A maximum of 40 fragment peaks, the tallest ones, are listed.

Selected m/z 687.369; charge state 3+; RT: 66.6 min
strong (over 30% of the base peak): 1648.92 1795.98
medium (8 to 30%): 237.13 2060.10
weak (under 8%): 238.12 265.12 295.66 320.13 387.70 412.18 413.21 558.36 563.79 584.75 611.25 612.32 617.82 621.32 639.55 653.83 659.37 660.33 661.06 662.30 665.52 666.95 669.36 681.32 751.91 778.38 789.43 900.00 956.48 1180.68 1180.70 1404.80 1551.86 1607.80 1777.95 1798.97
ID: TYFPFSHPGLNQLAAVVAK
Reliability: very likely, 90%
Molecular formula: C98H146N24O25 | Theoretical neutral mass: 2059.0891 Da | Backbone bonds with an ion: 6 of 18 | Protein: Lysophospholipase D GDPD3 (GDPD3, E1BJ80) | Measured neutral mass: 2059.085 Da | Order not fixed by the main ion series: T1-Y2, S6-H7, P8-L13, A14-K19
Annotated peaks: a2 = 237.13, b2 = 265.12, b3 = 412.18, y6 = 558.36, b14-H2O²⁺ = 778.38, y12 = 1180.70, y14 = 1404.80, y15 = 1551.86, y16 = 1648.92, y17 = 1795.98, parent = 2060.10

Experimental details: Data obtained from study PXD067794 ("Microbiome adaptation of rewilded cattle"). Organism of origin: Bos taurus. Conditions of this sample: material: feces; setting: rewilded free-ranging herd, forest and coastal foraging; extract: microbial cell protein, in-gel tryptic digest. Proteins were cut into peptides with trypsin. The mass spectrometer was timsTOF Pro.